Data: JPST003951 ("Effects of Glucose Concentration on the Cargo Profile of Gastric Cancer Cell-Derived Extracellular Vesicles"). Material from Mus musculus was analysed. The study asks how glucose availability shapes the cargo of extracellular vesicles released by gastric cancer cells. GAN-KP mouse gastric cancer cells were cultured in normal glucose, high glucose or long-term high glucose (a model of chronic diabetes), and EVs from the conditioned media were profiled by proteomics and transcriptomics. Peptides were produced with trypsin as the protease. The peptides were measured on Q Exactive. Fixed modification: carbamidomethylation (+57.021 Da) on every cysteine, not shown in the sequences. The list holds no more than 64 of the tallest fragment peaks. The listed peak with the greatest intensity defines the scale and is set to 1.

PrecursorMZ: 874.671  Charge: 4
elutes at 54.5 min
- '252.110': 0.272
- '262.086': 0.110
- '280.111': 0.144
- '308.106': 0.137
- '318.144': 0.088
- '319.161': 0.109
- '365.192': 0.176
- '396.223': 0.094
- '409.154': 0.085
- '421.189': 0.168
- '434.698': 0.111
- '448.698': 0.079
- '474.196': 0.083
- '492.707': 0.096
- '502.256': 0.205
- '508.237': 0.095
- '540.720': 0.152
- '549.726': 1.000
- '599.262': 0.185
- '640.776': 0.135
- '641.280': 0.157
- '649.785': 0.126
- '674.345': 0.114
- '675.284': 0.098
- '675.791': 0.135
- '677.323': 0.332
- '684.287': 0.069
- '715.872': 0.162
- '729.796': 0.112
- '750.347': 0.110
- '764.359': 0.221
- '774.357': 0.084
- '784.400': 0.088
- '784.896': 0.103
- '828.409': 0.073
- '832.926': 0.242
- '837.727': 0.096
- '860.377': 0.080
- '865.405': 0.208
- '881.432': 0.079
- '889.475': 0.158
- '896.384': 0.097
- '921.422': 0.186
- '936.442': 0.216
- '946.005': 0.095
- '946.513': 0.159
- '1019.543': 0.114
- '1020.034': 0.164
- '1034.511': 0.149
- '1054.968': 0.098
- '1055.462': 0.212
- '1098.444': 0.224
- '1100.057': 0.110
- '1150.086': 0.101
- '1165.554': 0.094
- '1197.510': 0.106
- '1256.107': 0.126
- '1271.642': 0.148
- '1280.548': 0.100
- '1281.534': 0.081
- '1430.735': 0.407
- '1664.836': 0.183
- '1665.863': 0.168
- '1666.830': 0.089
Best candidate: NHIHSCFSDVTCFLLPHPGLQVATSPNFDGK
Assignment confidence: 0.99
Other contenders: none found
Monoisotopic mass: 3494.6500 Da
Explained intensity: 71%
Cleavages seen: 18 of 30
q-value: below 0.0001
Protein: Atlastin-3 (Atl3, Q91YH5)
Location: 251-281
Precursor neutral mass: 3494.655 Da
Marked peaks: {"b9^2": 549.726, "y14": 1430.735, "y6": 677.323, "b2": 252.110, "y16^2": 832.926, "b9": 1098.444, "y7": 764.359, "y9": 936.442, "y8": 865.405, "b4": 502.256, "b10^2": 599.262, "y16": 1664.836, "b3": 365.192, "internal-CFL": 421.189, "y14^2": 715.872, "y18^2+i": 946.513, "y17^2": 889.475, "b11-17^2": 641.280, "b9-18^2": 540.720, "internal-CF-28": 280.111, "internal-CF": 308.106, "b11-18^2": 640.776, "b11^2": 649.785, "y19^2": 1019.543, "b12^2": 729.796, "internal-TC": 262.086, "y3": 319.161, "b10": 1197.510, "y15^2+i": 784.896, "y21^2": 1150.086, "b11-18": 1280.548, "b7": 896.384, "y18^2": 946.005, "internal-PGLQ": 396.223, "y15^2": 784.400, "internal-TCF": 409.154, "internal-PNFD": 474.196, "b11-17": 1281.534, "b7^2": 448.698}